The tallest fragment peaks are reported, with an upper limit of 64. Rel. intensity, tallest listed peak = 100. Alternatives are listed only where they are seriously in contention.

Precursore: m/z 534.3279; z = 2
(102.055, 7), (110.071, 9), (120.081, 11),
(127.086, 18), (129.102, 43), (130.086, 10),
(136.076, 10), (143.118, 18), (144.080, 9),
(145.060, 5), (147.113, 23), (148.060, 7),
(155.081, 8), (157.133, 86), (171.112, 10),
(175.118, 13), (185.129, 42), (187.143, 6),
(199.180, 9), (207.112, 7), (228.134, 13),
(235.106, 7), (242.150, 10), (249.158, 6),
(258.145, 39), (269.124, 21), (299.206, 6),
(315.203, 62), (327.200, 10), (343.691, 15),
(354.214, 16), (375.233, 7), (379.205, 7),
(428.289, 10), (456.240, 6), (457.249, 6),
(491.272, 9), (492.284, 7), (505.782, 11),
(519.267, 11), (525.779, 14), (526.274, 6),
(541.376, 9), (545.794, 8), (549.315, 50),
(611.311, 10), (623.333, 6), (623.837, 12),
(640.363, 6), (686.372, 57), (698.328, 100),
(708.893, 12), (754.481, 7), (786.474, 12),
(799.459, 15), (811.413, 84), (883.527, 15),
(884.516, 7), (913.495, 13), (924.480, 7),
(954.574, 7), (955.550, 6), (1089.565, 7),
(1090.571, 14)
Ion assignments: 147.11 -> y1, 315.20 -> y3, 428.29 -> y4, 541.38 -> y5, 754.48 -> y7, 883.53 -> y8, 954.57 -> y9, 185.13 -> b2, 640.36 -> b6, 129.10 -> y1-18, 130.09 -> y1-17, 623.33 -> b6-17, 157.13 -> a2, 327.20 -> internal NVL, 102.06 -> immonium E
Best match: LAENVLIPAK
Estimated confidence: 99%
Modifications: none; Molecular formula: C49H86N12O14; Monoisotopic mass: 1066.6386 Da; Error: +2.4 ppm; Matched intensity: 31%; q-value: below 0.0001; Observed mass: 1066.641 Da

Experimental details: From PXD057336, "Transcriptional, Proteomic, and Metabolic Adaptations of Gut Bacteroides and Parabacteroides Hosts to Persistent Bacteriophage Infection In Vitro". Proteins were cut into peptides with trypsin. These are HCD spectra acquired on Orbitrap Exploris 480.